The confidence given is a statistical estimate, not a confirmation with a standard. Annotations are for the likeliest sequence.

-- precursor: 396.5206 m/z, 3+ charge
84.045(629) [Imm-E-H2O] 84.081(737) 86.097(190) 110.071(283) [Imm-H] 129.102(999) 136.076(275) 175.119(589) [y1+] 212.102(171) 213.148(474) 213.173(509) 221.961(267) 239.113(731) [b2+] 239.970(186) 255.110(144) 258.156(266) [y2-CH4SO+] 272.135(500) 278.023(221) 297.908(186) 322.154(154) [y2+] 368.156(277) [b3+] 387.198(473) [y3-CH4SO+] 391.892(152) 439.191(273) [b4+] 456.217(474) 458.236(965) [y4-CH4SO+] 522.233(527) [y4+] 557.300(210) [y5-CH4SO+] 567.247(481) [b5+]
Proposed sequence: THEAQVAEM[Oxidation]R, 0.99
Mods: oxidation on M9 | Error: -0.1 ppm | Cleavages seen: 7 of 9 | Measured neutral mass: 1186.540 Da | Order taken from the database: T1-H2, A7-E8

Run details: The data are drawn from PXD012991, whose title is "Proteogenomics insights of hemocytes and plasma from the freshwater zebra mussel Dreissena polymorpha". Biological source: Dreissena polymorpha. Proteolysis: trypsin. The instrument used was Q Exactive.